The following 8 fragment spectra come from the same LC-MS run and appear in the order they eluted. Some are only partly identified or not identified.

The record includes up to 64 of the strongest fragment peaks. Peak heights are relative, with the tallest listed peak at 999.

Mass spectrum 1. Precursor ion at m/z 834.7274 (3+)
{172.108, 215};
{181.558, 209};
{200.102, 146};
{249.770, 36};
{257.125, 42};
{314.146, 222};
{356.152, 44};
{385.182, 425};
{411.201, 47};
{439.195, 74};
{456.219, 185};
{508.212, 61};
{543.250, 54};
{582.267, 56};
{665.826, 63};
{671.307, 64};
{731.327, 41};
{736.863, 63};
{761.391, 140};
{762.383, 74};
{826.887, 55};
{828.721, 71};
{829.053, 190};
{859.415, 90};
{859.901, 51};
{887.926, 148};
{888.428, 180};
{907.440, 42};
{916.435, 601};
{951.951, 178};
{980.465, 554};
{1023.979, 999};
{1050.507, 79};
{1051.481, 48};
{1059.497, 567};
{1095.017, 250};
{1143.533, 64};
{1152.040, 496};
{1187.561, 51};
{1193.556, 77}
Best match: (cam)-AANAASGAGGSSAAAGSRPGDGGSLGSGAR
Certainty: speculative
Interpreted peaks:
{172.108, 215} a2;
{181.558, 209} none;
{200.102, 146} b2;
{249.770, 36} none;
{257.125, 42} int(ANA);
{314.146, 222} b3;
{356.152, 44} none;
{385.182, 425} b4;
{411.201, 47} none;
{439.195, 74} b5-NH3;
{456.219, 185} b5;
{508.212, 61} none;
{543.250, 54} b6;
{582.267, 56} b7-H2O;
{665.826, 63} y15++;
{671.307, 64} b8;
{731.327, 41} none;
{736.863, 63} y17++;
{761.391, 140} y9;
{762.383, 74} none;
{826.887, 55} none;
{828.721, 71} p-H2O+++;
{829.053, 190} p-NH3+++;
{859.415, 90} y20++;
{859.901, 51} none;
{887.926, 148} y21++;
{888.428, 180} y21++ 13C;
{907.440, 42} none;
{916.435, 601} y22++;
{951.951, 178} y23++;
{980.465, 554} y24++;
{1023.979, 999} y25++;
{1050.507, 79} none;
{1051.481, 48} none;
{1059.497, 567} y26++;
{1095.017, 250} y27++;
{1143.533, 64} y28-NH3++;
{1152.040, 496} y28++;
{1187.561, 51} y29++;
{1193.556, 77} none

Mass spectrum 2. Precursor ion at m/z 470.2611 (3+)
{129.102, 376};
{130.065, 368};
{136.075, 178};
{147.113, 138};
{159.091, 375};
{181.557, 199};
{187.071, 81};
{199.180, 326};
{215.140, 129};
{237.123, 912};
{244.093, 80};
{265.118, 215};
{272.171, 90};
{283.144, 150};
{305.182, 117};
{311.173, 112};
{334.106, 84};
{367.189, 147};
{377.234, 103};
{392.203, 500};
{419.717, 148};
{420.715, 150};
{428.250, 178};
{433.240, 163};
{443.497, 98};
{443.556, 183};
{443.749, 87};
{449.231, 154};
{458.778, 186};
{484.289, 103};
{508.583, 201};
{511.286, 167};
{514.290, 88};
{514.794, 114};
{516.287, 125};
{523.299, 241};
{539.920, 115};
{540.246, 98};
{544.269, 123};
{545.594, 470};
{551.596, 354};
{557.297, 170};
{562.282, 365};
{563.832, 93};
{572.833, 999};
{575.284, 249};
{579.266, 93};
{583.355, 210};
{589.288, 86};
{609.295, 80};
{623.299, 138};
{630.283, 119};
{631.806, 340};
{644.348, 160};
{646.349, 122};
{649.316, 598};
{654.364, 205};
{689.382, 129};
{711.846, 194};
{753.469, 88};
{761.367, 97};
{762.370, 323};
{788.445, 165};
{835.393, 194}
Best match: TYVEKVDELK(cam)K
Certainty: speculative
Not ruled out: TYVEKVDE(cam)LKK, speculative; TYVEKVD(cam)ELKK, speculative
The fragments leave the site open.
Interpreted peaks under the best match:
{129.102, 376} y1-H2O;
{130.065, 368} none;
{136.075, 178} imm. Y;
{147.113, 138} y1;
{159.091, 375} none;
{181.557, 199} none;
{187.071, 81} none;
{199.180, 326} none;
{215.140, 129} none;
{237.123, 912} a2;
{244.093, 80} none;
{265.118, 215} b2;
{272.171, 90} none;
{283.144, 150} none;
{305.182, 117} none;
{311.173, 112} none;
{334.106, 84} none;
{367.189, 147} none;
{377.234, 103} none;
{392.203, 500} none;
{419.717, 148} none;
{420.715, 150} none;
{428.250, 178} int(ELK(cam));
{433.240, 163} none;
{443.497, 98} none;
{443.556, 183} none;
{443.749, 87} none;
{449.231, 154} none;
{458.778, 186} y7++;
{484.289, 103} none;
{508.583, 201} none;
{511.286, 167} none;
{514.290, 88} y8-H2O++;
{514.794, 114} none;
{516.287, 125} none;
{523.299, 241} y8++;
{539.920, 115} none;
{540.246, 98} none;
{544.269, 123} none;
{545.594, 470} none;
{551.596, 354} none;
{557.297, 170} none;
{562.282, 365} none;
{563.832, 93} y9-H2O++;
{572.833, 999} y9++;
{575.284, 249} none;
{579.266, 93} none;
{583.355, 210} none;
{589.288, 86} none;
{609.295, 80} none;
{623.299, 138} none;
{630.283, 119} none;
{631.806, 340} none;
{644.348, 160} none;
{646.349, 122} none;
{649.316, 598} none;
{654.364, 205} y10++;
{689.382, 129} y5;
{711.846, 194} none;
{753.469, 88} none;
{761.367, 97} none;
{762.370, 323} none;
{788.445, 165} y6;
{835.393, 194} none

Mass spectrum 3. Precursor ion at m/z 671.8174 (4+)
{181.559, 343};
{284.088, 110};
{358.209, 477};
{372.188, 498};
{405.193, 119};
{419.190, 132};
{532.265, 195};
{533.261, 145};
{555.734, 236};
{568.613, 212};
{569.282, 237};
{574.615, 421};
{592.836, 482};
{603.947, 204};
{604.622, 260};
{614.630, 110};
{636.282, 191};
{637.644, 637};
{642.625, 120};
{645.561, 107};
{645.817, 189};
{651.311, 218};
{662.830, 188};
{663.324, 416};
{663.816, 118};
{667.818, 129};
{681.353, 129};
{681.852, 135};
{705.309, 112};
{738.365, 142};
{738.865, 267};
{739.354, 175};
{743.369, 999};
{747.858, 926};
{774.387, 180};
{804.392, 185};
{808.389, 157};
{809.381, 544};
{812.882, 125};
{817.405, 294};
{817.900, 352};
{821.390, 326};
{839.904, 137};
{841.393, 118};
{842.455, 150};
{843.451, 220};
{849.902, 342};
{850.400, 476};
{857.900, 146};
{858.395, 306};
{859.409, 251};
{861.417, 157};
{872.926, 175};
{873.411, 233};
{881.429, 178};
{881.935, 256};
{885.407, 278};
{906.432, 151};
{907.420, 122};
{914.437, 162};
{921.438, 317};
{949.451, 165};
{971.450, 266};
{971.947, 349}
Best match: GNLRPFIH(cam)SADDNFGQDPNIEDR
Certainty: speculative
Not ruled out: GNLRPFIHSAD(cam)DNFGQDPNIEDR, speculative; GNLRPFIHSADD(cam)NFGQDPNIEDR, speculative
The fragments leave the site open.
Interpreted peaks under the best match:
{181.559, 343} none;
{284.088, 110} none;
{358.209, 477} none;
{372.188, 498} y6++;
{405.193, 119} none;
{419.190, 132} y3;
{532.265, 195} none;
{533.261, 145} none;
{555.734, 236} none;
{568.613, 212} none;
{569.282, 237} none;
{574.615, 421} none;
{592.836, 482} none;
{603.947, 204} none;
{604.622, 260} none;
{614.630, 110} none;
{636.282, 191} none;
{637.644, 637} none;
{642.625, 120} none;
{645.561, 107} none;
{645.817, 189} none;
{651.311, 218} none;
{662.830, 188} none;
{663.324, 416} none;
{663.816, 118} none;
{667.818, 129} none;
{681.353, 129} none;
{681.852, 135} none;
{705.309, 112} none;
{738.365, 142} none;
{738.865, 267} none;
{739.354, 175} none;
{743.369, 999} y6;
{747.858, 926} b13++;
{774.387, 180} none;
{804.392, 185} none;
{808.389, 157} none;
{809.381, 544} none;
{812.882, 125} b14-NH3++;
{817.405, 294} none;
{817.900, 352} none;
{821.390, 326} b14++;
{839.904, 137} none;
{841.393, 118} b15-NH3++;
{842.455, 150} none;
{843.451, 220} none;
{849.902, 342} b15++;
{850.400, 476} b15++ 13C;
{857.900, 146} none;
{858.395, 306} y7;
{859.409, 251} none;
{861.417, 157} none;
{872.926, 175} none;
{873.411, 233} none;
{881.429, 178} none;
{881.935, 256} none;
{885.407, 278} none;
{906.432, 151} none;
{907.420, 122} none;
{914.437, 162} none;
{921.438, 317} none;
{949.451, 165} none;
{971.450, 266} b17++;
{971.947, 349} b17++ 13C

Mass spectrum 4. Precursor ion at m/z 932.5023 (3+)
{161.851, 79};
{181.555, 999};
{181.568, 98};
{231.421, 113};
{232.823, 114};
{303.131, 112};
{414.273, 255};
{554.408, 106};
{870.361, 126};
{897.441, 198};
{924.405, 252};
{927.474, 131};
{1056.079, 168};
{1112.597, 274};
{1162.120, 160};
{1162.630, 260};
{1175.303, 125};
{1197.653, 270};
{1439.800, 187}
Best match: STNVAVDSGGGLLK(cam)PTVASQNQSLPVAK
Certainty: speculative
Not ruled out: STNVAVD(cam)SGGGLLKPTVASQNQSLPVAK, speculative
The fragments leave the site open.
Interpreted peaks under the best match:
{161.851, 79} none;
{181.555, 999} none;
{181.568, 98} none;
{231.421, 113} none;
{232.823, 114} none;
{303.131, 112} b3;
{414.273, 255} y4;
{554.408, 106} none;
{870.361, 126} none;
{897.441, 198} none;
{924.405, 252} none;
{927.474, 131} none;
{1056.079, 168} none;
{1112.597, 274} y22++;
{1162.120, 160} y23++;
{1162.630, 260} y23++ 13C;
{1175.303, 125} none;
{1197.653, 270} y24++;
{1439.800, 187} y14

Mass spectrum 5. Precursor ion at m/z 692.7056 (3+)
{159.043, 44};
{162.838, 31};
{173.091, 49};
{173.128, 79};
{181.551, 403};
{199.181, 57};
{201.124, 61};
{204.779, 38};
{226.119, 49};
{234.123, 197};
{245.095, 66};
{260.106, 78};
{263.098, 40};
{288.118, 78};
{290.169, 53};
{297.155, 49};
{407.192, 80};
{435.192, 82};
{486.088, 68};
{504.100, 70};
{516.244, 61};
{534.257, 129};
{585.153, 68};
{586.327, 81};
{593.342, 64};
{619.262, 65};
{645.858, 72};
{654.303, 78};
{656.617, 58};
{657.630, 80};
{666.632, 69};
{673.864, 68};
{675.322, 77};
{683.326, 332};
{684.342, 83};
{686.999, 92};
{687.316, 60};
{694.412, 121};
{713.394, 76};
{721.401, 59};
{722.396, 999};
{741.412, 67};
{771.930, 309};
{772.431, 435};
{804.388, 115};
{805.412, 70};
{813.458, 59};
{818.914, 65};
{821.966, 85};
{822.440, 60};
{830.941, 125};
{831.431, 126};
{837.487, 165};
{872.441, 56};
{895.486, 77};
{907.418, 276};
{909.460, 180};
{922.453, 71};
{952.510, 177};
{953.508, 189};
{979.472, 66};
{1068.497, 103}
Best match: none found

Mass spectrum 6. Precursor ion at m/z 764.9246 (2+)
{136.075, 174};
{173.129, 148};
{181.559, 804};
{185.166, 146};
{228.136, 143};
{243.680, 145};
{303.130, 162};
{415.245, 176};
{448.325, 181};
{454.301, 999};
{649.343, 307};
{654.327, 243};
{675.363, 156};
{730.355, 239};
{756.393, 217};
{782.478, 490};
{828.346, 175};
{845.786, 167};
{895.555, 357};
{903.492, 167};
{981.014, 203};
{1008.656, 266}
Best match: STNAM(ox)LISAGLPPLK
Certainty: good
PTMs: oxidation on M5; Species: Mus musculus
Interpreted peaks:
{136.075, 174} none;
{173.129, 148} none;
{181.559, 804} none;
{185.166, 146} none;
{228.136, 143} none;
{243.680, 145} none;
{303.130, 162} b3;
{415.245, 176} none;
{448.325, 181} none;
{454.301, 999} y4;
{649.343, 307} none;
{654.327, 243} none;
{675.363, 156} none;
{730.355, 239} b7-NH3;
{756.393, 217} none;
{782.478, 490} y8;
{828.346, 175} none;
{845.786, 167} none;
{895.555, 357} y9;
{903.492, 167} none;
{981.014, 203} none;
{1008.656, 266} y10

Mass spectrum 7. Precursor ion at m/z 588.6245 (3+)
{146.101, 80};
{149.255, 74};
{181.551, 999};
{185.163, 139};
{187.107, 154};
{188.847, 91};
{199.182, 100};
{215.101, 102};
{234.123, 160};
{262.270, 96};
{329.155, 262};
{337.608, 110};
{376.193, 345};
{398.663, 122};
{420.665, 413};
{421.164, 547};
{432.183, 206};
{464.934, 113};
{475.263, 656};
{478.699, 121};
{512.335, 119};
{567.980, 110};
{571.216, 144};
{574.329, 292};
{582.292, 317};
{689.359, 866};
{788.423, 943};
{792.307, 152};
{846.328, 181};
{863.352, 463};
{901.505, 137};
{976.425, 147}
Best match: (cam)-GFGTDEQAIVDVVSNR
Certainty: speculative
Not ruled out: GFGTDE(cam)QAIVDVVSNR, speculative; GFGTD(cam)EQAIVDVVSNR, speculative
The fragments leave the site open.
Interpreted peaks under the best match:
{146.101, 80} none;
{149.255, 74} none;
{181.551, 999} none;
{185.163, 139} none;
{187.107, 154} int(VS);
{188.847, 91} none;
{199.182, 100} none;
{215.101, 102} int(VD);
{234.123, 160} a2;
{262.270, 96} none;
{329.155, 262} none;
{337.608, 110} none;
{376.193, 345} y3;
{398.663, 122} none;
{420.665, 413} none;
{421.164, 547} none;
{432.183, 206} none;
{464.934, 113} none;
{475.263, 656} y4;
{478.699, 121} none;
{512.335, 119} none;
{567.980, 110} none;
{571.216, 144} none;
{574.329, 292} y5;
{582.292, 317} none;
{689.359, 866} y6;
{788.423, 943} y7;
{792.307, 152} b7;
{846.328, 181} b8-NH3;
{863.352, 463} b8;
{901.505, 137} y8;
{976.425, 147} b9

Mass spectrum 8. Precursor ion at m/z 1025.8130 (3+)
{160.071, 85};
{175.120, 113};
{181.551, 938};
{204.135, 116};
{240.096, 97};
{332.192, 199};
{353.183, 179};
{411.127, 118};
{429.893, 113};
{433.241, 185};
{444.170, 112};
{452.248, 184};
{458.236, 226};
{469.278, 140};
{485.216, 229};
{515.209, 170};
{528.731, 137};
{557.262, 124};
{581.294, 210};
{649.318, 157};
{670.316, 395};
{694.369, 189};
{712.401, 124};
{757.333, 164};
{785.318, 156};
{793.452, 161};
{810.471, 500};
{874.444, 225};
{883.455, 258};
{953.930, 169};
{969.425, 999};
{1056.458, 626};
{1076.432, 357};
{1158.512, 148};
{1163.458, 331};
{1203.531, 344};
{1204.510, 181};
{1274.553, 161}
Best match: QQLVELVAEQADLEQAFSPSDP(ox)DC(cam)VDR
Certainty: speculative
Not ruled out: QQLVELVAEQADLEQAFSP(ox)SDPDC(cam)VDR, speculative
The fragments leave the site open.
Interpreted peaks under the best match:
{160.071, 85} none;
{175.120, 113} y1;
{181.551, 938} none;
{204.135, 116} none;
{240.096, 97} b2-NH3;
{332.192, 199} none;
{353.183, 179} b3-NH3;
{411.127, 118} none;
{429.893, 113} none;
{433.241, 185} none;
{444.170, 112} none;
{452.248, 184} b4-NH3;
{458.236, 226} none;
{469.278, 140} b4;
{485.216, 229} none;
{515.209, 170} none;
{528.731, 137} none;
{557.262, 124} none;
{581.294, 210} b5-NH3;
{649.318, 157} none;
{670.316, 395} none;
{694.369, 189} b6-NH3;
{712.401, 124} none;
{757.333, 164} none;
{785.318, 156} none;
{793.452, 161} b7-NH3;
{810.471, 500} b7;
{874.444, 225} none;
{883.455, 258} none;
{953.930, 169} none;
{969.425, 999} y17++;
{1056.458, 626} none;
{1076.432, 357} y9;
{1158.512, 148} none;
{1163.458, 331} y10;
{1203.531, 344} none;
{1204.510, 181} none;
{1274.553, 161} none

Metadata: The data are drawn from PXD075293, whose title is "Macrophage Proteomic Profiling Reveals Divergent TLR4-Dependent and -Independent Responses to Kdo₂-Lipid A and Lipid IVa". In terms of species, the sample is from Mus musculus. Immortalized mouse bone-marrow-derived macrophages were stimulated with hexa-acylated Kdo2-lipid A or tetra-acylated lipid IVa extracellularly, by transfection, or by Pam3CSK4 priming followed by transfection (non-canonical inflammasome stimulation), and profiled by label-free proteomics. These runs are a pilot comparing acyloxyacyl hydrolase (AOAH) knockout and wild-type macrophages under double stimulation with Kdo2-lipid A. Sample details: strain: immortalized bone-marrow-derived macrophages (iBMDM); material: cells; genotype: wild type; treatment: Pam3CSK4 priming then transfected Kdo2-lipid A (double stimulation); time: 6 h priming then 24 h transfection. Enzyme used for proteolysis: trypsin. Instrument = LTQ Orbitrap Elite; fragmentation = HCD.